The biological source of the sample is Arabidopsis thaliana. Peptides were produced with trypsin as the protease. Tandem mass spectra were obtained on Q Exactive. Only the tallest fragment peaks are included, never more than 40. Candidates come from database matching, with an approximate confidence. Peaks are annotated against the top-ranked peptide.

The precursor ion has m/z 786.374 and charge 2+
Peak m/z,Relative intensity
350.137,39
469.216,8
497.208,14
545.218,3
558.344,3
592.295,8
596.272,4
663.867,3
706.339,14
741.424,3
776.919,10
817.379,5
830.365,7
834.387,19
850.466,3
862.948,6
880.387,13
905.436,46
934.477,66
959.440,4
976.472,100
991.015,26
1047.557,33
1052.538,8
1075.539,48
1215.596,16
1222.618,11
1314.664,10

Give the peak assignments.
976.472 -> y8 | 1075.539 -> y9 | 905.436 -> y7 | 350.137 -> b3 | 834.387 -> y6 | 497.208 -> b4 | 706.339 -> y5 | 1222.618 -> y10 | 592.295 -> y4 | 817.379 -> y6-NH3 | 959.440 -> y8-NH3 | 596.272 -> b5

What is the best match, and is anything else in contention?
SDFFVAAQNC(cam)WVK
Estimated probability: 0.99

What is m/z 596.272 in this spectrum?
It is b5 at m/z 596.272: the first 5 residues (SDFFV), charge 1+.

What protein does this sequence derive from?
Triosephosphate isomerase, cytosolic (CTIMC, P48491), residues 58 to 70.

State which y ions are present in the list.
y4, y5, y6, y7, y8, y9 and y10.

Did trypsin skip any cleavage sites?
Count: 0.